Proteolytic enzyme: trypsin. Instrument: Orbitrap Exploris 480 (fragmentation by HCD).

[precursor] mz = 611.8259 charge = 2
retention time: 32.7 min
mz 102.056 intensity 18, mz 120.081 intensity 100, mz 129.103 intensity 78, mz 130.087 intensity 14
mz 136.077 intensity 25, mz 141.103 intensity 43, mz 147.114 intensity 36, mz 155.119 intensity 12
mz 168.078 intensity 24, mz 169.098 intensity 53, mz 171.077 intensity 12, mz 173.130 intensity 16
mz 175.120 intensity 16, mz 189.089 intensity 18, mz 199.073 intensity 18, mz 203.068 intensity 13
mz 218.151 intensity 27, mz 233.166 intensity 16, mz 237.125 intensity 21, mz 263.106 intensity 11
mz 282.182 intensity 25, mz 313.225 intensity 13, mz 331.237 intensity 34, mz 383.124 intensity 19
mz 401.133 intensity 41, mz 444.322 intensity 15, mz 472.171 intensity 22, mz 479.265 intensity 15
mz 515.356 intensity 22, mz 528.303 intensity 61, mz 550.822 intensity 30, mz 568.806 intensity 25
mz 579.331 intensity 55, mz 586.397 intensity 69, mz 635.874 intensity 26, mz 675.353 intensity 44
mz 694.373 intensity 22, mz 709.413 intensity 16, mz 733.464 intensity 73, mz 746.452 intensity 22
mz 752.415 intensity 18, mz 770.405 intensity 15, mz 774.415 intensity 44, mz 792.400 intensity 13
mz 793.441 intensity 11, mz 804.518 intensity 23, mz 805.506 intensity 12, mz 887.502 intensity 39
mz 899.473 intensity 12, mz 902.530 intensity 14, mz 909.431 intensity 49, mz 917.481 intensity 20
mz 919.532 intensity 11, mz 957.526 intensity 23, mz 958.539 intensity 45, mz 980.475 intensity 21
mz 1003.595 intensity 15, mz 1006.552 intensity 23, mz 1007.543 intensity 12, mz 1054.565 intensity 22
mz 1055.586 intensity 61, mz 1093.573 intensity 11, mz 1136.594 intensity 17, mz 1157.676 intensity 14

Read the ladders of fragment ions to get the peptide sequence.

Precursor: m/z 611.8259; charge: 2+; neutral mass: 1221.637 Da.

Beginning at water plus a proton (19.018), read the y ions from the C-terminus:
y1 147.114: +128.096 = K
y2 218.151: +71.037 = A
y3 331.237: +113.086 = L/I
y4 444.322: +113.085 = L/I
y5 515.356: +71.034 = A
y6 586.397: +71.041 = A
y7 733.464: +147.067 = F
y? 919.532: +186.068 = a gap consistent with W, or A + D, or E + G
y? 1006.552: +87.020 = S
What remains between the final y ion and the whole peptide (MH+)? 216.09 = a gap consistent with C + L/I, or D + T, or E + S

What the steps support is <216.09>S<186.068>FAALLAK; they leave the rest open. L is written for L/I.

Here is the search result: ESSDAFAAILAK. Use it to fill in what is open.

216.09: ES, 216.075 by calculation
186.068: DA, 186.064 by calculation
The peptide's calculated mass is 1221.624 Da.

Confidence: near certain, 99%
Peak assignments:
a1	102.056
imm F	120.081
y1-H2O	129.103
y1-NH3	130.087
y1	147.114
a2	189.089
b2-H2O	199.073
y2	218.151
y3-H2O	313.225
y3	331.237
b4-H2O	401.133
y4	444.322
b5-H2O	472.171
y5	515.356
y6	586.397
y7	733.464
y9	919.532
y10	1006.552